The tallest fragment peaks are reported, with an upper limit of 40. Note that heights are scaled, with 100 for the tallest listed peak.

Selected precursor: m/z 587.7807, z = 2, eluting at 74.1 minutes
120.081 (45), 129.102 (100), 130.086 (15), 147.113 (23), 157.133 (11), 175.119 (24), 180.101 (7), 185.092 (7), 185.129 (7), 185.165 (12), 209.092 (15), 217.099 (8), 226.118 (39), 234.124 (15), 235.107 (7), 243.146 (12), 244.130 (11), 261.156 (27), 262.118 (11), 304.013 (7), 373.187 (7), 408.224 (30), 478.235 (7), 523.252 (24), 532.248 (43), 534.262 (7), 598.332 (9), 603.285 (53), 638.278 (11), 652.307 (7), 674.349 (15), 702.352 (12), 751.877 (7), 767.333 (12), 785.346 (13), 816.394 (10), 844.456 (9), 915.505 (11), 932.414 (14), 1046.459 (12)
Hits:
1. KNFFDN(+0.98)FNK: firm
Theoretical neutral mass: 1173.5455 Da | Precursor error: +1.2 ppm | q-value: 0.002 | Organism: Helicobacter cinaedi | Observed mass: 1173.547 Da
Fragment annotation:
immonium F: 120.081
y1-H2O: 129.102
y1-NH3: 130.086
y1: 147.113
b2-NH3: 226.118
int(NF-CO): 234.124
b2: 243.146
y2-NH3: 244.130
y2: 261.156
int(NF): 262.118
b3-NH3: 373.187
y3: 408.224
y4: 523.252
y5: 638.278
b5: 652.307
b6: 767.333
y6: 785.346
y7: 932.414
y8: 1046.459

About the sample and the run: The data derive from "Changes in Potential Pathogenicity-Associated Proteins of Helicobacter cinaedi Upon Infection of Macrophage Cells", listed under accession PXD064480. Sample source (organism): Helicobacter cinaedi CCUG 18818 = ATCC BAA-847. The sample: strain: ATCC BAA-847. Protease: trypsin. For these measurements the instrument was Q Exactive HF.